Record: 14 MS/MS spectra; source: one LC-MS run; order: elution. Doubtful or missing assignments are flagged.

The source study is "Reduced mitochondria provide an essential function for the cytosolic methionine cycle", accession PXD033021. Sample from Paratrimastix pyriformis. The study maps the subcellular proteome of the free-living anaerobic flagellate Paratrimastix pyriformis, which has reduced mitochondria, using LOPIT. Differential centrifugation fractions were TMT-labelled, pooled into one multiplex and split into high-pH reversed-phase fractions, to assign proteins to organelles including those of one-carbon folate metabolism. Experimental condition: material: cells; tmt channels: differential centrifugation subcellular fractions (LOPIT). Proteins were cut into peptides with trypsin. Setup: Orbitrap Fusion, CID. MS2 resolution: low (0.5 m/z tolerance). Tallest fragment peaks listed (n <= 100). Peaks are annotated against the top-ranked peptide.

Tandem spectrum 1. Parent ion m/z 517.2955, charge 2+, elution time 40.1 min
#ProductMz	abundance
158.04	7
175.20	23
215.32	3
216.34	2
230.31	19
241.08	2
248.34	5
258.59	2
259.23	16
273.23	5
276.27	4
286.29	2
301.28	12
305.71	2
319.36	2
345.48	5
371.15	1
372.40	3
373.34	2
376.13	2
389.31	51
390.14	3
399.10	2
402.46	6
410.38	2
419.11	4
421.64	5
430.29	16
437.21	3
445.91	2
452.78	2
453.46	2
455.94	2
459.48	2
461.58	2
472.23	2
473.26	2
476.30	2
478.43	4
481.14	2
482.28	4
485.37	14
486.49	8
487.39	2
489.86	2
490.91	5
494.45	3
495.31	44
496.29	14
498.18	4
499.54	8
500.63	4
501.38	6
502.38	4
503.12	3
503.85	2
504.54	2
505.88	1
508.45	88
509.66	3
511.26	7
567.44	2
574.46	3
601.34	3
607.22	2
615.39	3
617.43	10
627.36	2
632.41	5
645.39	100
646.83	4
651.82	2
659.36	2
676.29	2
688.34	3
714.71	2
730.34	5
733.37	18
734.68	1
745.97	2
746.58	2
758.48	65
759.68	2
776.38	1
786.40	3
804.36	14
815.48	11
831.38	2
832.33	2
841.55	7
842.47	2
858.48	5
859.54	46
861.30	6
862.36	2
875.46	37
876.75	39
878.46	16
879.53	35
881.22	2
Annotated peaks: y1 +R = 175.20, y2 +T = 276.27, y3 +L = 389.31, y5 +QD = 632.41, y6 +T = 733.37, b1 +(tmt)-A = 301.28, b2 +T = 402.46, b4 +QD = 645.39, b5 +L = 758.48, b6 +T = 859.54, y2-NH3 = 259.23, y5-NH3 = 615.39, b4-H2O = 627.36, b6-H2O = 841.55, a1 = 273.23, a4 = 617.43, p-H2O++ = 508.45, y3 isotope = 390.14
Candidate sequences:
#1 (tmt)-ATQDLTR: 95%

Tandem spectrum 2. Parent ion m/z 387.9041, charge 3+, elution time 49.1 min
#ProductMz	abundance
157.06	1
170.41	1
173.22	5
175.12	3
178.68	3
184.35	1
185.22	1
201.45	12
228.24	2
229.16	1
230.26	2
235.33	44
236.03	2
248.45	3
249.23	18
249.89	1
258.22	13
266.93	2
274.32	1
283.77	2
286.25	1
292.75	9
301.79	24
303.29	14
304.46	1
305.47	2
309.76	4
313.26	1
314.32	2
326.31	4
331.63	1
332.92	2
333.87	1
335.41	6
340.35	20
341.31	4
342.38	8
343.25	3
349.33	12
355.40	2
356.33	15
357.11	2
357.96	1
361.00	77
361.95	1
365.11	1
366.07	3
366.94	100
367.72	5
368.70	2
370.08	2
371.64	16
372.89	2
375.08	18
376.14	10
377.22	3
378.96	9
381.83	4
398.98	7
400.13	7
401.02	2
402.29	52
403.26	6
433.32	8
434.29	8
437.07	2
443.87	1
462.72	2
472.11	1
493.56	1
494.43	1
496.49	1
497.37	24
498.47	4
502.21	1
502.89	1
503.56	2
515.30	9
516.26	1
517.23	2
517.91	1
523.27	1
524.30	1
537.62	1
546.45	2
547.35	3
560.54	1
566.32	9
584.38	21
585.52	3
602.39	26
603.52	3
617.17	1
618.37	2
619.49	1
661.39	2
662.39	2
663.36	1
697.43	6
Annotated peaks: nothing assigned
Candidate sequences: not identified

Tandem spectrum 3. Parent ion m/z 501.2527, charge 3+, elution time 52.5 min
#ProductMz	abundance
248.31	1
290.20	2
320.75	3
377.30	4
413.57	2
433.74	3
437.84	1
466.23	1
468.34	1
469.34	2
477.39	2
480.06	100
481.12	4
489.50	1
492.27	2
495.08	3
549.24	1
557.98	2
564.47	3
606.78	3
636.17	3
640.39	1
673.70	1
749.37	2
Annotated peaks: y2 +DR = 290.20, y4 +SD = 492.27, y6 +SG = 636.17, y7 +L = 749.37, b4 = 640.39, b4++ = 320.75, b5++ +L = 377.30, b6++ +L = 433.74, b10++ = 606.78
Candidate sequences:
#1 (tmt)-DGTHLLSGSDDR: 95%

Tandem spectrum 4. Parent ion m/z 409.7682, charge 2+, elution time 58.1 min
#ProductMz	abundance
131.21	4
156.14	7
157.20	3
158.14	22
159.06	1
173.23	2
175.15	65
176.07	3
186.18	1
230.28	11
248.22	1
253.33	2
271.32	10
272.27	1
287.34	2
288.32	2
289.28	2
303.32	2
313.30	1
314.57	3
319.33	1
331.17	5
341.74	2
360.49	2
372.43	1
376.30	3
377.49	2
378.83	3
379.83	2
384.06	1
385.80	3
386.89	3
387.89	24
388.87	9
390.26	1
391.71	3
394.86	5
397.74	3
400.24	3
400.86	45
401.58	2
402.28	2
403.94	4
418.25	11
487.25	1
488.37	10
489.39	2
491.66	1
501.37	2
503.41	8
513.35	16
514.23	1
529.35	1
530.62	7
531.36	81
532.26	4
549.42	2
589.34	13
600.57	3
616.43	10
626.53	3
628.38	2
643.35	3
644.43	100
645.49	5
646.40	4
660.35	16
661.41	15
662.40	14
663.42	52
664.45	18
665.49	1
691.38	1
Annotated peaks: nothing assigned
Candidate sequences: unknown

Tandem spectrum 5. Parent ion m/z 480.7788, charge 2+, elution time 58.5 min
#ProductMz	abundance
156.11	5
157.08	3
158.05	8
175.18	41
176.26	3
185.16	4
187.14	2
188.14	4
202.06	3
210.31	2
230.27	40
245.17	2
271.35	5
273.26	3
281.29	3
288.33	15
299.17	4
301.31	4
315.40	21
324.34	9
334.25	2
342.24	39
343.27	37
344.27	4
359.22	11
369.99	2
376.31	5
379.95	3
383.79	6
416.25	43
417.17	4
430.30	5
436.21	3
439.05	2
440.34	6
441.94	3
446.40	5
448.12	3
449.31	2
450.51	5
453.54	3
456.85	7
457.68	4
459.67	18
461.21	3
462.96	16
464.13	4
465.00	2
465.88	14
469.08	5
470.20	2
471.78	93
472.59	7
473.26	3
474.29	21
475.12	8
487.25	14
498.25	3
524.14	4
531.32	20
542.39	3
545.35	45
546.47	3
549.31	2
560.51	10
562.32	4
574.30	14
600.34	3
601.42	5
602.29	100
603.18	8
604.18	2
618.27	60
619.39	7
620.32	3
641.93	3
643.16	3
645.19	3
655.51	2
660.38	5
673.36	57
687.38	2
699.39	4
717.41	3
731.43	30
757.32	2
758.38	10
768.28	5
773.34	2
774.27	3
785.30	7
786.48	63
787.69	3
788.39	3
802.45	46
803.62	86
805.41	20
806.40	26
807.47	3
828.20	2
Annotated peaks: y1 +R = 175.18, y3 +PS = 359.22, y4 +A = 430.30, y5 +G = 487.25, y6 +M = 618.27, b2 +(tmt)-LM = 474.29, b3 +G = 531.32, b4 +A = 602.29, b5 +P = 699.39, b6 +S = 786.48, y1-NH3 = 158.05, y2-NH3 = 245.17, y6-H2O = 600.34, a1 = 315.40, a2 = 446.40, p-H2O++ = 471.78, b2 isotope = 475.12, b4 isotope = 603.18, y6 isotope = 619.39
Candidate sequences:
#1 (tmt)-LMGAPSR: 90%

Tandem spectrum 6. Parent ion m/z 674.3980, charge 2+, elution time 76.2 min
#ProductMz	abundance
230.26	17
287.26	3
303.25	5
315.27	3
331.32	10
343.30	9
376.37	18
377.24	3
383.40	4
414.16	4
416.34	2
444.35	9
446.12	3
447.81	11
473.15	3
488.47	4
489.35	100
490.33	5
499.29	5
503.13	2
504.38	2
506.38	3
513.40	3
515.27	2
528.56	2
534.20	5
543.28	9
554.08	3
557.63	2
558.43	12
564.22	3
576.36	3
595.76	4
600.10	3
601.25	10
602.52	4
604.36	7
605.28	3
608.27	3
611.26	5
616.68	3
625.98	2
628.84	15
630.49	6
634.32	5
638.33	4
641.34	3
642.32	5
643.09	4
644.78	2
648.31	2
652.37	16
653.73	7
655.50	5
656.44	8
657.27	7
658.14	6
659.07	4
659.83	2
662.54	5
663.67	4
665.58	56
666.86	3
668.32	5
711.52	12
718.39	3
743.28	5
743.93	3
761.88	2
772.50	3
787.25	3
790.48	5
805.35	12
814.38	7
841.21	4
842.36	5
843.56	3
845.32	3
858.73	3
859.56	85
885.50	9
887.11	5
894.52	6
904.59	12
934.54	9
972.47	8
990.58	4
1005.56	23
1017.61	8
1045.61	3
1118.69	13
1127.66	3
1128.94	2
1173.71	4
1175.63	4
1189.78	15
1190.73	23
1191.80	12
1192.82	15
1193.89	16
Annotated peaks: nothing assigned
Candidate sequences: unknown

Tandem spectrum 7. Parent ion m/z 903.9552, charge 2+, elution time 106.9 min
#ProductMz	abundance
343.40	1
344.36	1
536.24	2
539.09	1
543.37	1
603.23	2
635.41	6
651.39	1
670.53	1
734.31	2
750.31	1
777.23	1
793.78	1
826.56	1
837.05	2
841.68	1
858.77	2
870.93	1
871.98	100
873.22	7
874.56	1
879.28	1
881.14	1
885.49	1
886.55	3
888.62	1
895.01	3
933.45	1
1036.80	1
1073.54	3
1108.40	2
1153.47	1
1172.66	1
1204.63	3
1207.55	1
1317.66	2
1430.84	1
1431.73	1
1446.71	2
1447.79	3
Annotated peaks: nothing assigned
Candidate sequences: none found

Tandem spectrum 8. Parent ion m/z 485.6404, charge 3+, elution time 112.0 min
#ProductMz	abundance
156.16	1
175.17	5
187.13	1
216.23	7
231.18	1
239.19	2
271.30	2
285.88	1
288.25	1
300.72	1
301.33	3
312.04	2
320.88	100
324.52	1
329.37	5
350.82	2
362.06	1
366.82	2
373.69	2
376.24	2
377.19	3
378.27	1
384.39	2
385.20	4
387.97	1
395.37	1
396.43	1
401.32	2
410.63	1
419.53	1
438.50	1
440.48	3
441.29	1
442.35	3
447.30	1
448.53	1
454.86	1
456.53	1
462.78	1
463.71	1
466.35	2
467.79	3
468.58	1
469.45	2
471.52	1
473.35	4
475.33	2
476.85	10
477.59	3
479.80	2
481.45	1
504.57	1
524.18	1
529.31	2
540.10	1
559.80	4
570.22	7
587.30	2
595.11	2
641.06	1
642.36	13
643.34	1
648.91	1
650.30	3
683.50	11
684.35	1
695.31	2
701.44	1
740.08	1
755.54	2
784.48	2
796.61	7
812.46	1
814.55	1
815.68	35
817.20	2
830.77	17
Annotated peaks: y1 +R = 175.17, y3 +PL = 385.20, y5++ +VR = 320.88, y6 +D = 755.54, b1 +(tmt)-F = 377.19, b5 = 815.68, b4-NH3 = 683.50, p-H2O+++ = 479.80, b4-NH3 isotope = 684.35
Candidate sequences:
#1 (tmt)-FPIIDVRPLR: 95%

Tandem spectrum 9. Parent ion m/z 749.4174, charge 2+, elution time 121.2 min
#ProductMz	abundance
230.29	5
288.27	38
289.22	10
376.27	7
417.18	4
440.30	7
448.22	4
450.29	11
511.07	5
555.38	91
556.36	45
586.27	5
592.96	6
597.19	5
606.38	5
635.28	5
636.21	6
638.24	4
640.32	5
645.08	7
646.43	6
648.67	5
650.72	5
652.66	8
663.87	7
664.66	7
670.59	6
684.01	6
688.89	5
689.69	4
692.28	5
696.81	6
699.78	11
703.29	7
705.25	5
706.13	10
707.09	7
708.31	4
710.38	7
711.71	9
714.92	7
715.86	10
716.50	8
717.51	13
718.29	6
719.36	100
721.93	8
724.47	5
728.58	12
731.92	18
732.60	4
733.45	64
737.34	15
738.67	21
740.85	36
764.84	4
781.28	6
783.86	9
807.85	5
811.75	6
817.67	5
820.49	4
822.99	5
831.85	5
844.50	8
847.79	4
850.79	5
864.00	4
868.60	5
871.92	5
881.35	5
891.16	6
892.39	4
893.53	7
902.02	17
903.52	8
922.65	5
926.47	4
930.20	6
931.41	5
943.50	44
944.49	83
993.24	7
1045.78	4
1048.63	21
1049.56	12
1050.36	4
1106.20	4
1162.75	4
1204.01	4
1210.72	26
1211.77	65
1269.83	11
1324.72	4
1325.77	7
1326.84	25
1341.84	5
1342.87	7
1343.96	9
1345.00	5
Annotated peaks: nothing assigned
Candidate sequences: unassigned

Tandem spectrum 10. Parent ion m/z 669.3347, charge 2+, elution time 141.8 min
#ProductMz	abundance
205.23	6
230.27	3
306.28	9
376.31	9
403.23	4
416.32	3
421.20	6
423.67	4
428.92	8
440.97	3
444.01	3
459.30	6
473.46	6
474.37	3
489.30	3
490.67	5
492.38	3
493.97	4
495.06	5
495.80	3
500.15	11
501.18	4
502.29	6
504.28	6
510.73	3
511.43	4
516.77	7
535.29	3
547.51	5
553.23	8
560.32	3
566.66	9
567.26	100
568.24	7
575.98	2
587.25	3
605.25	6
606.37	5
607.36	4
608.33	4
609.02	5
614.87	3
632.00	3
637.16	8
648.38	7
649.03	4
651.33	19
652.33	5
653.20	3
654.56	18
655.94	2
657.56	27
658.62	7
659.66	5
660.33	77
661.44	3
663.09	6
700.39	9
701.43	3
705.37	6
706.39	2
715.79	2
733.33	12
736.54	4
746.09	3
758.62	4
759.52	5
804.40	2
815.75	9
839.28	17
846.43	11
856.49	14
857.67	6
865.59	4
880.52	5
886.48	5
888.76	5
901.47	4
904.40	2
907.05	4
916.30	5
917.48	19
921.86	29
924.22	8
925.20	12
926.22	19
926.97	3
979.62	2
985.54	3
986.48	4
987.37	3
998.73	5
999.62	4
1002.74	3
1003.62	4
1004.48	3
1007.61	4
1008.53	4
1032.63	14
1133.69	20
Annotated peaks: nothing assigned
Candidate sequences: unidentified

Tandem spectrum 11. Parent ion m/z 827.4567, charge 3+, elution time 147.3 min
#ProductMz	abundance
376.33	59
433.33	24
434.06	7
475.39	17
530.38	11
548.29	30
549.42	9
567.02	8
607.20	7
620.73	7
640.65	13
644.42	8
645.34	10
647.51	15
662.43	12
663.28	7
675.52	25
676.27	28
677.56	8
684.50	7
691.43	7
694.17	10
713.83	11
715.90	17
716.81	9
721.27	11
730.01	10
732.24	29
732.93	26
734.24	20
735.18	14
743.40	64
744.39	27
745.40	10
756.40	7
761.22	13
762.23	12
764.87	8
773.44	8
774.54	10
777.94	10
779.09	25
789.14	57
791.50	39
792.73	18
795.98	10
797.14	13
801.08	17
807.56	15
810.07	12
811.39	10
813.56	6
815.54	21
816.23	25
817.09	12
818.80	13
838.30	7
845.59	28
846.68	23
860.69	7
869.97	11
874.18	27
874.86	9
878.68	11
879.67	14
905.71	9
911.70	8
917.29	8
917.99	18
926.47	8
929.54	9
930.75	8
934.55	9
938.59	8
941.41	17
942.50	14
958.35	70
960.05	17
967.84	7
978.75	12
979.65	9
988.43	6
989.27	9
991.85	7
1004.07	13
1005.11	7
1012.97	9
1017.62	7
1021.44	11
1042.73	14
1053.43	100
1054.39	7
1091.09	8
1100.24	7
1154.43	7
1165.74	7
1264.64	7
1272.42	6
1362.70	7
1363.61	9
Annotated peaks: y1 +K(tmt) = 376.33, y2 +G = 433.33, y3 +D = 548.29, y4 +V = 647.51, y6 +GS = 791.50, y8 +IL = 1017.62, b5 = 815.54, b12++ = 789.14, b13++ +L = 845.59, b14++ +G = 874.18, b18++ = 1053.43, y3-H2O = 530.38, y6-H2O = 773.44, b16-H2O++ = 958.35, y13-H2O++ or y13-NH3++ = 743.40, y3 isotope = 549.42
Candidate sequences:
#1 (tmt)-QIC(cam)IAYEDGAIILGSVDGK(tmt): 99%

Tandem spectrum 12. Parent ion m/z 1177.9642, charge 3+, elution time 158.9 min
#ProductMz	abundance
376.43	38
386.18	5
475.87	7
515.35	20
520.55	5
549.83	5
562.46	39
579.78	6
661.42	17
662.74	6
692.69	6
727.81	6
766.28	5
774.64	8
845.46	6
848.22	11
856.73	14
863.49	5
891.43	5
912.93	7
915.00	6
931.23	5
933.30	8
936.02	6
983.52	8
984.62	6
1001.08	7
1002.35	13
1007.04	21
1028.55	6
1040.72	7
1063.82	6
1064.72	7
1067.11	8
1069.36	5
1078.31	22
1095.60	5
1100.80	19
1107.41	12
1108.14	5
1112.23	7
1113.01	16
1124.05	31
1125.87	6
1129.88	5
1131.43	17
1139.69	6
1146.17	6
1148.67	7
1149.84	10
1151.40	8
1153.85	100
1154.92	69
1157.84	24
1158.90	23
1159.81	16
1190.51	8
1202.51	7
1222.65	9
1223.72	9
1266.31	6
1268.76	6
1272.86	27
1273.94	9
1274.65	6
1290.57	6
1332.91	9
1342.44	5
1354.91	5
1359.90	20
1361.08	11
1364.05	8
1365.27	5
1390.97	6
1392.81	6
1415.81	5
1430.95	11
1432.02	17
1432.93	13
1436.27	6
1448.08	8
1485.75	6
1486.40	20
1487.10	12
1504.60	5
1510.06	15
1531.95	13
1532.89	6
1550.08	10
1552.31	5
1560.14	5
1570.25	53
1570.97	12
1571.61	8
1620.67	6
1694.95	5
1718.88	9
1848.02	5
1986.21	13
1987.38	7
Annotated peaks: y1 +K(tmt) = 376.43, y3 +SV = 562.46, y4 +V = 661.42, y5 +I = 774.64, y9 = 1157.84, y10 +D = 1272.86, y11 +S = 1359.90, y12 +A = 1430.95, y13 +T = 1531.95, y14 +Y = 1694.95, y14++ = 848.22, b2 +(tmt)-WV = 515.35, b8 = 1040.72, b9 +L = 1153.85, b11 +PL = 1364.05, b15++ = 1001.08, b24++ = 1436.27, y21-H2O++ = 1266.31, b17-H2O++ = 1078.31, b27-H2O++ = 1570.25, b12 or y27-H2O++ = 1550.08, b9 isotope = 1154.92, y10 isotope = 1273.94, y11 isotope = 1361.08
Candidate sequences:
#1 (tmt)-WVPATQAGLPLWC(cam)QYTASDPQSAIVSVK(tmt): 99%

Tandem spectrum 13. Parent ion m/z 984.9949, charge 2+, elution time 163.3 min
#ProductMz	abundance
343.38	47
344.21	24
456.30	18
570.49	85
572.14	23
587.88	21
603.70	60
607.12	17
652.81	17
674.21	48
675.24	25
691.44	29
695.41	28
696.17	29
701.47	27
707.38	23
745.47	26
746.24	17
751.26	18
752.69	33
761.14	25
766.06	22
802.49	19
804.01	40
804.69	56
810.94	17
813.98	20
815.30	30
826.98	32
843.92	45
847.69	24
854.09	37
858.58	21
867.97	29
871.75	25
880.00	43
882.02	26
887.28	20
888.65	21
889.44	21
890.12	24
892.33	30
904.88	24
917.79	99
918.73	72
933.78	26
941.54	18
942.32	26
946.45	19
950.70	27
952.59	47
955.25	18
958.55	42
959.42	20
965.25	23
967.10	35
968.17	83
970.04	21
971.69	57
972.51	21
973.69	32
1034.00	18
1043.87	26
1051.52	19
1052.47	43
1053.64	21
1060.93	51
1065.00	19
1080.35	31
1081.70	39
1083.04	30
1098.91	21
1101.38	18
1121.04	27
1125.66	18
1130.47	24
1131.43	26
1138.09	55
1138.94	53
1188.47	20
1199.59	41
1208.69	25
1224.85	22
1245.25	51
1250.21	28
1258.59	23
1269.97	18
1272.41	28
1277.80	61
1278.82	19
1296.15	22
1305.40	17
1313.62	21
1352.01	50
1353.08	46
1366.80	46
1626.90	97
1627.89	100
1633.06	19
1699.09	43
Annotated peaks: nothing assigned
Candidate sequences: unassigned

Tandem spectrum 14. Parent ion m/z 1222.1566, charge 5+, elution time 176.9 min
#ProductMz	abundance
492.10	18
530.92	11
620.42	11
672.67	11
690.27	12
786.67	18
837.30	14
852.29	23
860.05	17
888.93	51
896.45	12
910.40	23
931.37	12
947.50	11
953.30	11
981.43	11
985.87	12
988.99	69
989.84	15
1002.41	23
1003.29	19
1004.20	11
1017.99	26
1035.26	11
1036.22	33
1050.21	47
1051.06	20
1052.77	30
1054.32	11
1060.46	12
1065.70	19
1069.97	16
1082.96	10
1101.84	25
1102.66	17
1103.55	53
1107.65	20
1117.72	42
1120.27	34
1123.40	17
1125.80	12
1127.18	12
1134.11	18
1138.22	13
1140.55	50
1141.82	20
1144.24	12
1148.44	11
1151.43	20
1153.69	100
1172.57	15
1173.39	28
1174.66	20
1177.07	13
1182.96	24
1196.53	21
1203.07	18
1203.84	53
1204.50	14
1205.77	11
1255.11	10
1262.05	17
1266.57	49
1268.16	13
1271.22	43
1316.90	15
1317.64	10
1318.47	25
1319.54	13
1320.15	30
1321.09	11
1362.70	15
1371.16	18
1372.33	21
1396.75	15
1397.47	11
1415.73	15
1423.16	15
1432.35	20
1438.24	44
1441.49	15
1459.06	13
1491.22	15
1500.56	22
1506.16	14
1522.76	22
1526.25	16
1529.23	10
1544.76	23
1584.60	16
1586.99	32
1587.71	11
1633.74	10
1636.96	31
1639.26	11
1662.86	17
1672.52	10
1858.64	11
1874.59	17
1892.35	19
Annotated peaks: nothing assigned
Candidate sequences: no reliable match